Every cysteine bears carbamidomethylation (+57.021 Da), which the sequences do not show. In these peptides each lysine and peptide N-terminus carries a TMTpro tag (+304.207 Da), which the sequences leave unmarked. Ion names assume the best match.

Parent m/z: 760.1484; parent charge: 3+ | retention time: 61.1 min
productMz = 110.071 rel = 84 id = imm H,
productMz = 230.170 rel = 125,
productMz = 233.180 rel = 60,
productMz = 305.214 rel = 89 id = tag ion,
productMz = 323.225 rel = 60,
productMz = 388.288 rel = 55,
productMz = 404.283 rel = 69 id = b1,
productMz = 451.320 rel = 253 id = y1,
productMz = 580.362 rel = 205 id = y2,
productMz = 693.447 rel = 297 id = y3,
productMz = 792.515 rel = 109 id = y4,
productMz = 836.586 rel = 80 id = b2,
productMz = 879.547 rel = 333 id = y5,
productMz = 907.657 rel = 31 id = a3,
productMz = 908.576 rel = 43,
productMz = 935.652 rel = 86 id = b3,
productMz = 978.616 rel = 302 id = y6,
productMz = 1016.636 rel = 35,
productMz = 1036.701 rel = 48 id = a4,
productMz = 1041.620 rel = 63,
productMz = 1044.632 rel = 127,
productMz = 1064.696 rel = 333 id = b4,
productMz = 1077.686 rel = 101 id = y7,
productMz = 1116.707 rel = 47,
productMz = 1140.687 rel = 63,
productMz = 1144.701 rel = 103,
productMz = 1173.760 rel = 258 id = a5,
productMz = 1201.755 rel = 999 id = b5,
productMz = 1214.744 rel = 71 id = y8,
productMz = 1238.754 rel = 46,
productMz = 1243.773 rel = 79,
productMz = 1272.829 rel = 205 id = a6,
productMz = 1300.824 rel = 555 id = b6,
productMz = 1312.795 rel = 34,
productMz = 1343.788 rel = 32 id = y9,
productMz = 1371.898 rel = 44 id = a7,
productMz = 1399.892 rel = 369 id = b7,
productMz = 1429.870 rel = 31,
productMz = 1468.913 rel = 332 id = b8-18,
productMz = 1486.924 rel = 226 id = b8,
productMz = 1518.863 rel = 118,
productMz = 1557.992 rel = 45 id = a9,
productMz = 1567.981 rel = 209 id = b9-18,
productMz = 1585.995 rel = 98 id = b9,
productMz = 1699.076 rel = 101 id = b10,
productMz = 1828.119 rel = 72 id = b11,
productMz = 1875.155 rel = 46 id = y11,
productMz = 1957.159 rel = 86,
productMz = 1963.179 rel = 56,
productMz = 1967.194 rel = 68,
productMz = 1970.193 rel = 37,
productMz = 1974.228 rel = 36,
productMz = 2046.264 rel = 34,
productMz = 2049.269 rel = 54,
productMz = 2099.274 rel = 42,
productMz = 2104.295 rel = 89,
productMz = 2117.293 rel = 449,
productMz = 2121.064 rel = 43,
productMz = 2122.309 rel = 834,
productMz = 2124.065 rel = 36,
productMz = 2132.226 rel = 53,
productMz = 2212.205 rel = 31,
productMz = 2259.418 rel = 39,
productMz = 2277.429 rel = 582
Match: VKVEHVVSVLEK [firm]
Modified residues: only the fixed ones | Chemical formula: C86[13C]21H183N19[15N]6O27 | Calculated monoisotopic mass: 2277.4242 Da | Intensity explained: 62% | Backbone bonds with an ion: 11 of 11 | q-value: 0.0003 | Neutral mass: 2277.423 Da

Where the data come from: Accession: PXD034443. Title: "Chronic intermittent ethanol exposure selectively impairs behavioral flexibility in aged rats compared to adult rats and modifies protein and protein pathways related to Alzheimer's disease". Sample: Rattus norvegicus. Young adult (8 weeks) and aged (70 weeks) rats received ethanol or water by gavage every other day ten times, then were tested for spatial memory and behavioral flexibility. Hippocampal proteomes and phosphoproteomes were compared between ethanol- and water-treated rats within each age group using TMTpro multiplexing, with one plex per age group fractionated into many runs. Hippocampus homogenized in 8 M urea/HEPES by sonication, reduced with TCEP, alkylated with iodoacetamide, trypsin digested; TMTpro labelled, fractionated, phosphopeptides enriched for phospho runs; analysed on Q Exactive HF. Conditions of this sample: material: hippocampus; time: young adult (8 weeks old at start); tmt mix: ethanol gavage and water gavage rats; fraction: 15. For digestion, trypsin was used. Acquisition instrument: Q Exactive HF.